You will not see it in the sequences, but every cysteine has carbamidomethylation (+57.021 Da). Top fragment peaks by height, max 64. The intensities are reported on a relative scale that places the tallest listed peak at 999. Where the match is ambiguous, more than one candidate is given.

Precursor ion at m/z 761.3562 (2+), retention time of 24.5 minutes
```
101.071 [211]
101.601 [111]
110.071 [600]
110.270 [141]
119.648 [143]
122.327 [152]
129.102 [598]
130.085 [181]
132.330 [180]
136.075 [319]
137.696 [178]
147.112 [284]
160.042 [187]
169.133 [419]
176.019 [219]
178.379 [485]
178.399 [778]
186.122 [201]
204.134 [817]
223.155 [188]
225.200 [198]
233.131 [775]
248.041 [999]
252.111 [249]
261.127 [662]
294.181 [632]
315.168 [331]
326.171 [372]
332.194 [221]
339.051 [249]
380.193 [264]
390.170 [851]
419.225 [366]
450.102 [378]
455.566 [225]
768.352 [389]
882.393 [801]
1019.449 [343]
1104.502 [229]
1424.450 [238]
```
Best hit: M(ox)IELHNGEYSQGK (almost certain, 99%)
Theoretical neutral mass: 1520.6929 Da; Intensity explained: 58%; Backbone bonds with an ion: 9 of 12; Organism: Homo sapiens; Measured neutral mass: 1520.698 Da
Peak assignments:
```
101.071 [211] imm. Q
101.601 [111] none
110.071 [600] imm. H
110.270 [141] none
119.648 [143] none
122.327 [152] none
129.102 [598] y_1-H2O
130.085 [181] y_1-NH3
132.330 [180] none
136.075 [319] imm. Y
137.696 [178] none
147.112 [284] y_1
160.042 [187] none
169.133 [419] none
176.019 [219] none
178.379 [485] none
178.399 [778] none
186.122 [201] y_2-H2O
204.134 [817] y_2
223.155 [188] none
225.200 [198] none
233.131 [775] a_2
248.041 [999] none
252.111 [249] internal HN
261.127 [662] b_2
294.181 [632] none
315.168 [331] y_3-NH3
326.171 [372] b_3-CH4SO
332.194 [221] y_3
339.051 [249] none
380.193 [264] internal ELH
390.170 [851] b_3
419.225 [366] y_4
450.102 [378] none
455.566 [225] none
768.352 [389] y_7
882.393 [801] y_8
1019.449 [343] y_9
1104.502 [229] none
1424.450 [238] none
```

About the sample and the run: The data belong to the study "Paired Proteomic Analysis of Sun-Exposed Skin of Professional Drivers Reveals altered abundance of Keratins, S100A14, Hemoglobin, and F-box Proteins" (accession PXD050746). The sample material stems from Homo sapiens. The sample: material: facial skin (microdermabrasion sample). Digestion of the proteins employed trypsin. The measurements used Orbitrap Fusion Lumos as the mass spectrometer and HCD for fragmentation.